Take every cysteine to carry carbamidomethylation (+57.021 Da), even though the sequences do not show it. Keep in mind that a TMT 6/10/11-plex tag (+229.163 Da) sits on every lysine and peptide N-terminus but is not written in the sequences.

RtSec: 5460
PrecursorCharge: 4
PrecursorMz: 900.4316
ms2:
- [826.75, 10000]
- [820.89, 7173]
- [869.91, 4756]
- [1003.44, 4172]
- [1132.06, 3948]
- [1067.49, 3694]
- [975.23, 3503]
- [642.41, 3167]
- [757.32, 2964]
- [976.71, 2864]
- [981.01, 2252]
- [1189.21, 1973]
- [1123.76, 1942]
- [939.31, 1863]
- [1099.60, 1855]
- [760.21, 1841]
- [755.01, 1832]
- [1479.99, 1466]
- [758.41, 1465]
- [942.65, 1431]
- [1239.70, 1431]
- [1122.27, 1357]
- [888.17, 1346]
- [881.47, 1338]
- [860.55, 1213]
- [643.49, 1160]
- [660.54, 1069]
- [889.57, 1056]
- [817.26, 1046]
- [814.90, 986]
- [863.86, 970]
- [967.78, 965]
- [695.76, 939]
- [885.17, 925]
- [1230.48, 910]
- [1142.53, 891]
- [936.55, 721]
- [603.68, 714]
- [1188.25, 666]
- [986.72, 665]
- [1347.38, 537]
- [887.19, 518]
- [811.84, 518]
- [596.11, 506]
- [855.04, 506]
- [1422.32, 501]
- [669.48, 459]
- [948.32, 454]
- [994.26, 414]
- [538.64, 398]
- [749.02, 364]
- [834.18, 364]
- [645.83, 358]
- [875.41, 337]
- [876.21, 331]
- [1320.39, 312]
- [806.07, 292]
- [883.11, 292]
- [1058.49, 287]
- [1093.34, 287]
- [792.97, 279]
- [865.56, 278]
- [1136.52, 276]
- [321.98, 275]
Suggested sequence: VYPEKDQAENEDGAQENTFSMDPQLER
Conf.: confident, 99%
Other contenders: nothing close
Formula: C147[13C]8H238N38[15N]2O56S | Mass error: +1.0 ppm | Intensity explained: 35% | Backbone bonds with an ion: 14 of 26 | Protein match: Dynamin-2 (DNM2, P50570) | Protein positions: 625-651 | Organism: Homo sapiens | Precursor neutral mass: 3597.697 Da | Specificity: one end was not made by the enzyme | Order not shown by the fragments: V1-A8, E16-N17, P23-R27
Fragment annotation: 642.41 = y(5)+, 757.32 = y(6)+ +D, 888.17 = y(7)+ +M, 975.23 = y(8)+ +S, 1122.27 = y(9)+ +F, 695.76 = b(8)++, 760.21 = b(9)++ +E, 817.26 = b(10)++ +N, 881.47 = b(11)++ +E, 939.31 = b(12)++ +D, 967.78 = b(13)++ +G, 1003.44 = b(14)++ +A, 1067.49 = b(15)++ +Q, 1188.25 = b(17)++ +EN, 1320.39 = y(11)-NH3+, 1230.48 = b(18)-NH3++ or b(18)-H2O++, 643.49 = y(5)+ 13C, 758.41 = y(6)+ 13C

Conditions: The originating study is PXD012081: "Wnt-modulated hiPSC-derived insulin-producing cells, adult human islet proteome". The specimen is from Homo sapiens. enzyme=trypsin. Note that the data were acquired on Orbitrap Fusion with CID fragmentation. Fragments were measured at unit resolution, so match them within 0.5 m/z.